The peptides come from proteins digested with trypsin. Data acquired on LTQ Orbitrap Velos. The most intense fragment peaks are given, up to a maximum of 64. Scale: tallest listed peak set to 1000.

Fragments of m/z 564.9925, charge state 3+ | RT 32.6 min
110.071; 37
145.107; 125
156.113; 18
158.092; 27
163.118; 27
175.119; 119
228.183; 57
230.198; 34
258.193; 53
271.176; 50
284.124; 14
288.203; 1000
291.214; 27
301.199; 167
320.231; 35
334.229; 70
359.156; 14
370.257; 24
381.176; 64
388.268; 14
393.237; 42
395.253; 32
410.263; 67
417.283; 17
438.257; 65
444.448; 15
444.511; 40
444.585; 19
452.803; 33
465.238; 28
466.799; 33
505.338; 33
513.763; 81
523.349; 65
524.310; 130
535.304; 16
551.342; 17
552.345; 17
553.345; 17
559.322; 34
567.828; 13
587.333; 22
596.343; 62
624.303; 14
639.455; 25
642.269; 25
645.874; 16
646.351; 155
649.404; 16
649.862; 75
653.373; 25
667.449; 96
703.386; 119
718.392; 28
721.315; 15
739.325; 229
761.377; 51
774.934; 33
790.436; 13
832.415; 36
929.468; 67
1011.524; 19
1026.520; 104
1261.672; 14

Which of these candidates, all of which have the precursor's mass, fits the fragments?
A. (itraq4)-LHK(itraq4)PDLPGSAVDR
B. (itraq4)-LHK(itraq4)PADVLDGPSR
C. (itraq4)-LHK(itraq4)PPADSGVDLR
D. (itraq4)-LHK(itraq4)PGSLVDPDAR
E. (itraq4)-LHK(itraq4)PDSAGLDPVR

Option C: (itraq4)-LHK(itraq4)PPADSGVDLR.

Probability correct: 99%
Marked peaks: imm H 110.07; tag ion 145.11; y1-NH3 158.09; y1 175.12; a1 230.20; b1 258.19; y2-NH3 271.18; internal-PAD 284.12; y2 288.20; b3^2+ 334.23; internal-DSGV 359.16; internal-K(itraq4)P 370.26; internal-PPAD 381.18; b2 395.25; internal-HK(itraq4) 410.26; y9^2+ 465.24; b6^2+ 466.80; y10^2+ 513.76; b7^2+ 524.31; y5 559.32; b8^2+ 567.83; b9-H2O^2+ 587.33; b9^2+ 596.34; a3 639.46; b10^2+ 645.87; y6 646.35; y11^2+ 649.86; b3 667.45; b11^2+ 703.39; y12^2+ 718.39; y7 761.38; y8 832.42; y9 929.47; y10 1026.52